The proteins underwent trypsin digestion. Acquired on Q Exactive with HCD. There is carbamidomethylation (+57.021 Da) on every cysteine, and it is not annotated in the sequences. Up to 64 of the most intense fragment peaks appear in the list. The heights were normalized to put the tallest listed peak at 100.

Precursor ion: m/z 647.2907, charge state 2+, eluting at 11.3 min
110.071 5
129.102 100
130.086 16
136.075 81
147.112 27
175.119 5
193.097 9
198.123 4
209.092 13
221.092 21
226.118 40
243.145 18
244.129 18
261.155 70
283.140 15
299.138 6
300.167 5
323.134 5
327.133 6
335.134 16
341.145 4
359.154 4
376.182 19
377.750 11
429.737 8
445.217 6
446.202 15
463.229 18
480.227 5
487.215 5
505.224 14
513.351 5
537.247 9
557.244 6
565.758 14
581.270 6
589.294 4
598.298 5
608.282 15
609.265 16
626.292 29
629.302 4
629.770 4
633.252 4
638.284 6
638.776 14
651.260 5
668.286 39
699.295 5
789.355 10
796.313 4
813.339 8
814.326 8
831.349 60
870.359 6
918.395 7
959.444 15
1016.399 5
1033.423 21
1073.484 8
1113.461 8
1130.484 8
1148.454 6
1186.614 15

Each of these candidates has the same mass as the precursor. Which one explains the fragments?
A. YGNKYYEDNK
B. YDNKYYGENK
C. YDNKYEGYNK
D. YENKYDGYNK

Option A: YGNKYYEDNK.

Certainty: 0.99
What each peak is: 147.112 = y1, 261.155 = y2, 376.182 = y3, 505.224 = y4, 668.286 = y5, 831.349 = y6, 959.444 = y7, 480.227 = y7^2+, 1073.484 = y8, 537.247 = y8^2+, 565.758 = y9^2+, 221.092 = b2, 335.134 = b3, 463.229 = b4, 626.292 = b5, 789.355 = b6, 918.395 = b7, 1033.423 = b8, 129.102 = y1-18, 130.086 = y1-17, 243.145 = y2-18, 244.129 = y2-17, 359.154 = y3-17, 487.215 = y4-18, 651.260 = y5-17, 813.339 = y6-18, 814.326 = y6-17, 557.244 = y9-17^2+, 445.217 = b4-18, 446.202 = b4-17, 608.282 = b5-18, 609.265 = b5-17, 1016.399 = b8-17, 193.097 = a2, 598.298 = a5, 638.284 = precursor-18^2+, 638.776 = precursor-17^2+, 299.138 = int(YY-28), 300.167 = int(GNK), 327.133 = int(YY), 136.075 = imm. Y